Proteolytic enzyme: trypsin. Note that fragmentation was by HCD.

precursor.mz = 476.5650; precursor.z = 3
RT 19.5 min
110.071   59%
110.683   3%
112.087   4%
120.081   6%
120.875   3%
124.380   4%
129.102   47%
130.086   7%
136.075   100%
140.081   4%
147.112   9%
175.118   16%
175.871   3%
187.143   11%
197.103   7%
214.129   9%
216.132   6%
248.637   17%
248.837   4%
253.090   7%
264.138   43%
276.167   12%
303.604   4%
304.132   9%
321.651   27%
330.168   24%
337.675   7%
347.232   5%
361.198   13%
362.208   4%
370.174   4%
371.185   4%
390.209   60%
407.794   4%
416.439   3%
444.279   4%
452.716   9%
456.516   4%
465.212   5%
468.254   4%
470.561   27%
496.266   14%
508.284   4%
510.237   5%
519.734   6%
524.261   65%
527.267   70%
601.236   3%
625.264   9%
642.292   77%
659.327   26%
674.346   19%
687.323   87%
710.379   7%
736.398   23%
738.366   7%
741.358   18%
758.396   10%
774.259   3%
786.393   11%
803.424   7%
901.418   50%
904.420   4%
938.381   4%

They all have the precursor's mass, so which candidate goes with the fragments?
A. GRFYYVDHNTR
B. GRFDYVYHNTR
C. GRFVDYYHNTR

Answer: A

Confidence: 0.99
Annotated peaks: 110.071 is immonium H; 112.087 is immonium R-NH3; 120.081 is immonium F; 136.075 is immonium Y; 175.118 is y1; 197.103 is b2-NH3; 214.129 is b2; 264.138 is y4++; 276.167 is y2; 321.651 is y5++; 361.198 is b3; 371.185 is y6++; 390.209 is y3; 452.716 is y7++; 470.561 is p-H2O+++; 496.266 is a4; 510.237 is y4-NH3; 524.261 is b4; 527.267 is y4; 625.264 is y5-NH3; 642.292 is y5; 659.327 is a5; 687.323 is b5; 741.358 is y6; 758.396 is a6; 786.393 is b6; 901.418 is b7; 904.420 is y7